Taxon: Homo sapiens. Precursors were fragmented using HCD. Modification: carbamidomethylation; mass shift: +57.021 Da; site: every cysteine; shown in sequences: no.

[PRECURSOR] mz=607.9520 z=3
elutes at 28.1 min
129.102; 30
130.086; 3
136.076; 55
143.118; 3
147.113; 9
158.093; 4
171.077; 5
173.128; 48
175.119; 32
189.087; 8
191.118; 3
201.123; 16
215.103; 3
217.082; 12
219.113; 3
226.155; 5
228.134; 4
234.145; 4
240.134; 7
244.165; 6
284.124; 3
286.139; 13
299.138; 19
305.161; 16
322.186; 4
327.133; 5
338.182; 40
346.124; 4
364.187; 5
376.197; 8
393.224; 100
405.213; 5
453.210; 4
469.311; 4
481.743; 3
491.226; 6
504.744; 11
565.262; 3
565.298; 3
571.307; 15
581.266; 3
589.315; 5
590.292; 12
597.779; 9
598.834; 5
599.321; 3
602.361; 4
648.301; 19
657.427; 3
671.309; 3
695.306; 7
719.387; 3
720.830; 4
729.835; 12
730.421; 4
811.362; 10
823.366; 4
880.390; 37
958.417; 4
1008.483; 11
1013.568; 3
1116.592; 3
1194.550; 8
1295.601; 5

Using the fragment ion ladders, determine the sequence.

Neutral mass 1820.834 Da (precursor m/z 607.9520, 3+).

y ladder (C-terminus first), start = water + proton (19.018):
y1 175.119: +156.101 = R
y2 338.182: +163.063 = Y
y3 453.210: +115.028 = D
y4 581.266: +128.056 = Q
y5 695.306: +114.040 = N
y6 823.366: +128.060 = Q
y7 880.390: +57.024 = G
y8 1008.483: +128.093 = K
y? 1194.550: +186.067 = a gap that fits W, or A + D, or E + G (order open)
y? 1295.601: +101.051 = T
Step from the last y ion to MH+: 526.24 = a stretch of undetermined residues

From the N-terminus, the b series, with one proton (1.007) as its origin:
b2 201.123: +200.116 = a gap that fits L/I + S, or T + V (order open)
b3 364.187: +163.064 = Y

Given the precursor mass, the b ion at 364.187 and the y ion at 1295.601 break bonds that are 163.06 apart: Y

Putting the steps together: (200.116 Da)YYT(186.067 Da)KGQNQDYR. This is not a full sequence.

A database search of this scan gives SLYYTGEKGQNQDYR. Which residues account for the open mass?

200.116 Da is SL, whose residues add up to 200.116.
186.067 Da is GE, whose residues add up to 186.064.
Whole peptide: calculated 1820.833 Da, measured 1820.834.

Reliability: 99%
Assignments: 136.08: immonium Y; 158.09: y1-NH3; 173.13: a2; 175.12: y1; 201.12: b2; 299.14: internal YY-CO; 327.13: internal YY; 338.18: y2; 364.19: b3; 453.21: y3; 504.74: y8 2+; 581.27: y4; 597.78: y10 2+; 648.30: y11 2+; 695.31: y5; 720.83: y12-H2O 2+; 729.84: y12 2+; 811.36: y13 2+; 823.37: y6; 880.39: y7; 1008.48: y8; 1194.55: y10; 1295.60: y11